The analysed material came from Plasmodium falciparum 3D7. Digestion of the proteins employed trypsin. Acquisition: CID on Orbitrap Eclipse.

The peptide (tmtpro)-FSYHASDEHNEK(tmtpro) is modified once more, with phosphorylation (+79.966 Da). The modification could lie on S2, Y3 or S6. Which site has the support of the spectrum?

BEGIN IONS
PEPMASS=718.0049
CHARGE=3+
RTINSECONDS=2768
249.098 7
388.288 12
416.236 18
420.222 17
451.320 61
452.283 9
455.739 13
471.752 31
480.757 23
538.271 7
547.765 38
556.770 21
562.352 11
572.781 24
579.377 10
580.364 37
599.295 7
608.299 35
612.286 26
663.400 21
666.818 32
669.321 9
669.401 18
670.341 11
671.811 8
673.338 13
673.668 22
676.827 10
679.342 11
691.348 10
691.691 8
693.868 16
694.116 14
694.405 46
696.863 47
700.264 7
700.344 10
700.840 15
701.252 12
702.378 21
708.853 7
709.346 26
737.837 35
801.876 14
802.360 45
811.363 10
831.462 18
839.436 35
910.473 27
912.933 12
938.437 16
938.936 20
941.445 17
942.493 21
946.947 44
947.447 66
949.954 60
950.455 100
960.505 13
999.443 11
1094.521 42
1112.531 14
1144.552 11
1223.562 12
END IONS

On the basis of b3 at 702.378, b4 at 839.436 and b5 at 910.473, the site that fits is S6, not Y3. Modification at S6 explains b3 at 702.378, b4 at 839.436 and b5 at 910.473; modification at S2 does not. The peptide is (tmtpro)-FSYHAS(ph)DEHNEK(tmtpro), with the modification on S6.

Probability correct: 99%
Annotated peaks: y1 at 451.320, y3 at 694.405, b11-H3PO4(2+) at 802.360, b7-H3PO4 at 1094.521, b7-H3PO4(2+) at 547.765, y2 at 580.364, b10-H3PO4(2+) at 737.837, y8-H3PO4(2+) at 608.299, b4 at 839.436, y5-H2O(2+) at 471.752, b5 at 910.473, b8-H3PO4(2+) at 612.286, y7-H3PO4(2+) at 572.781, y5(2+) at 480.757, b3 at 702.378, y5-H2O at 942.493, y4(2+) at 416.236, y4 at 831.462, b4(2+) at 420.222, y11-H3PO4(2+) at 801.876, b5(2+) at 455.739, y5 at 960.505, b8-H3PO4 at 1223.562, y2-H2O at 562.352, y7-H3PO4 at 1144.552, y9-H3PO4(2+) at 676.827, b1 at 452.283, y6(2+) at 538.271